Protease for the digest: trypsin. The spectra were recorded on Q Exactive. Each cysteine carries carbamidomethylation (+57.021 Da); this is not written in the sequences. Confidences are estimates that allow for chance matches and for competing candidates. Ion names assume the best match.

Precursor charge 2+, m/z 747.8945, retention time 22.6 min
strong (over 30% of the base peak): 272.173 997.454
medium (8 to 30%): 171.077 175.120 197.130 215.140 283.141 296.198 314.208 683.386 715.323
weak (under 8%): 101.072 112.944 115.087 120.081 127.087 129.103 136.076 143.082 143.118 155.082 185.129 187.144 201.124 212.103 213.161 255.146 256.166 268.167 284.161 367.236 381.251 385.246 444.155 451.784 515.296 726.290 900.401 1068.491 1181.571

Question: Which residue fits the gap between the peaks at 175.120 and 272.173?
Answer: The difference is 97.053, which corresponds to proline (P), residue mass 97.053.

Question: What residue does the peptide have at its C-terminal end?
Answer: Arginine [R].

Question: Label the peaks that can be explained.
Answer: 175.120 (y1), 272.173 (y2), 715.323 (y6), 900.401 (y8), 997.454 (y9), 1068.491 (y10), 1181.571 (y11), 215.140 (b2), 314.208 (b3), 255.146 (y2-NH3), 197.130 (b2-H2O), 296.198 (b3-H2O), 187.144 (a2), 127.087 (int(PG-CO)), 155.082 (int(PG)), 185.129 (int(LA)), 201.124 (int(TV)), 213.161 (int(VL)), 283.141 (int(PGQ)), 381.251 (int(VLAP)), 385.246 (int(TVLA)), 444.155 (int(PACD)), 101.072 (imm. Q)

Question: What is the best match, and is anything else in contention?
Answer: {"LTVLAPGQPACDPR": "very strong, 99%"}

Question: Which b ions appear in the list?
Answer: b2 and b3.

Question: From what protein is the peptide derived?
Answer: Cartilage intermediate layer protein 2 (CILP2, Q8IUL8), residues 375 to 388.

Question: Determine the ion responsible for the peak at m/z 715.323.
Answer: m/z 715.323 corresponds to y6, i.e. the last 6 residues (PACDPR), charge 1+.

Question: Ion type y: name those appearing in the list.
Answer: y1, y2, y6, y8, y9, y10 and y11.